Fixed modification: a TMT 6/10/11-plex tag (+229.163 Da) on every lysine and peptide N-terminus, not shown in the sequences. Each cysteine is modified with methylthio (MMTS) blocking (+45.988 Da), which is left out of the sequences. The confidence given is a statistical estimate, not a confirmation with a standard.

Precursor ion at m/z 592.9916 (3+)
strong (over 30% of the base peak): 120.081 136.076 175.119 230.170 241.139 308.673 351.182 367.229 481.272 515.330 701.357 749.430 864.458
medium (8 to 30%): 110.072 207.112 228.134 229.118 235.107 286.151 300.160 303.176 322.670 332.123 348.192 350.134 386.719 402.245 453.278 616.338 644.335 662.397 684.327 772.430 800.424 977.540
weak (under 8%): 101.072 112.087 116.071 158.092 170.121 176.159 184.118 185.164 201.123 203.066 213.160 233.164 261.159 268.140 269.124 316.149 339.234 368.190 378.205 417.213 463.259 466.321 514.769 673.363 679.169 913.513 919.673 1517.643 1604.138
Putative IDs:
  HNYGVLDSFLVQR	0.99
PTMs: only the fixed ones
Molecular formula: C78[13C]4H126N21[15N]O22
Precursor error: +0.5 ppm
Matched intensity: 85%
Backbone bonds with an ion: 12 of 12
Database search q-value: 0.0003
Protein match: Ig-like domain-containing protein (RLA-DRB1, A0A5F9DEG4)
Neutral mass: 1775.953 Da
Order not fixed by the main ion series: none
Labelled peaks: 175.119 y1 | 303.176 y2 | 402.245 y3 | 515.330 y4 | 662.397 y5 | 749.430 y6 | 864.458 y7 | 977.540 y8 | 367.229 b1 | 184.118 b1(2+) | 481.272 b2 | 241.139 b2(2+) | 644.335 b3 | 322.670 b3(2+) | 701.357 b4 | 351.182 b4(2+) | 800.424 b5 | 913.513 b6 | 514.769 b7(2+) | 158.092 y1-NH3 | 286.151 y2-NH3 | 463.259 b2-H2O | 684.327 b4-NH3 | 339.234 a1 | 453.278 a2 | 616.338 a3 | 673.363 a4 | 772.430 a5 | 185.164 int(VL-CO) | 201.123 int(LD-CO) | 203.066 int(DS) | 207.112 int(SF-CO) | 213.160 int(VL) | 228.134 int(VQ) | 229.118 int(LD) | 233.164 int(FL-CO) | 235.107 int(SF) | 261.159 int(FL) | 316.149 int(LDS) | 332.123 int(DSF-H2O) | 348.192 int(SFL) | 350.134 int(DSF) | 101.072 imm Q | 110.072 imm H | 112.087 imm R-NH3 | 120.081 imm F | 136.076 imm Y | 230.170 intact tag

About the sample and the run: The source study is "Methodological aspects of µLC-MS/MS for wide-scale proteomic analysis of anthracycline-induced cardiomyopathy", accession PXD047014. The origin of the sample is Oryctolagus cuniculus. Experimental condition: strain: New Zealand White; material: left ventricular myocardium; tmt channels: daunorubicin-treated and saline control, 3 animals each. The proteins underwent trypsin digestion. The measurements used Q Exactive as the mass spectrometer and HCD for fragmentation.